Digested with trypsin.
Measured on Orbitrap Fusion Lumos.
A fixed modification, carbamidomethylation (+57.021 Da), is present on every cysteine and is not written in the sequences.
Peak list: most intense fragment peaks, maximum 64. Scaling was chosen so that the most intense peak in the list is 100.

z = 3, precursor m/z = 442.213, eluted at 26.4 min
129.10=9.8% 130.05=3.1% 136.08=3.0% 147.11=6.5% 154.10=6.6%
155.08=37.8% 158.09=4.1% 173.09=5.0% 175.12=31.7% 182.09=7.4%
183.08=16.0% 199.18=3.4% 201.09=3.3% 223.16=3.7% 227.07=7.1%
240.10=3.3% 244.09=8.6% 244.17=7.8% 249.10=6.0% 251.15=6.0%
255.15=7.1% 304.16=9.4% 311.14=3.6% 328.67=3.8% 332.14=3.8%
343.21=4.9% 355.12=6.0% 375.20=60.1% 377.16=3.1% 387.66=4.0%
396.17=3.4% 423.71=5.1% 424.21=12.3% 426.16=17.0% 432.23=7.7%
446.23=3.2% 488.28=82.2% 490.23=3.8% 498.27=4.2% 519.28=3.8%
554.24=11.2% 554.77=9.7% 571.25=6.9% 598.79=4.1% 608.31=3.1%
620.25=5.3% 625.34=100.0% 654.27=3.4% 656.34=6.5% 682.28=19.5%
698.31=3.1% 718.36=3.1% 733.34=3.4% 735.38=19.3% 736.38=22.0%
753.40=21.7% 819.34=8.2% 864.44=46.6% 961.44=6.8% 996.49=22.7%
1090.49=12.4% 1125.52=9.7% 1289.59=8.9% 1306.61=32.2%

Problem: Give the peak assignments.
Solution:
* 175.12 = y(1)
* 304.16 = y(2)
* 375.20 = y(3)
* 488.28 = y(4)
* 625.34 = y(5)
* 753.40 = y(6)
* 996.49 = y(8)
* 1125.52 = y(9)
* 598.79 = y(10)++
* 158.09 = y(1)-NH3
* 608.31 = y(5)-NH3
* 735.38 = y(6)-H2O
* 736.38 = y(6)-NH3
* 864.44 = y(7)-NH3
* 432.23 = y(7)-H2O++
* 490.23 = y(8)-NH3++
* 182.09 = b(2)-H2O
* 183.08 = b(2)-NH3
* 311.14 = b(3)-H2O
* 426.16 = b(4)-H2O
* 682.28 = b(6)-H2O
* 819.34 = b(7)-H2O
* 173.09 = int. AE-CO
* 201.09 = int. AE
* 223.16 = int. HL-CO
* 244.09 = int. DQ
* 251.15 = int. HL

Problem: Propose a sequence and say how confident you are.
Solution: QAEDQQHLAER
Conf.: very high, 99%

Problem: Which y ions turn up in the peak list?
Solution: y1, y2, y3, y4, y5, y6, y8, y9 and y10.

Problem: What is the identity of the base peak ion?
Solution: That's y(5) at m/z 625.34, in other words the last 5 residues (HLAER), charge 1+.

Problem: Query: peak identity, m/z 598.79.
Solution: The signal at m/z 598.79 is annotated y(10)++: the last 10 residues (AEDQQHLAER), charge 2+.

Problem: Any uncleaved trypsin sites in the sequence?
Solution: None.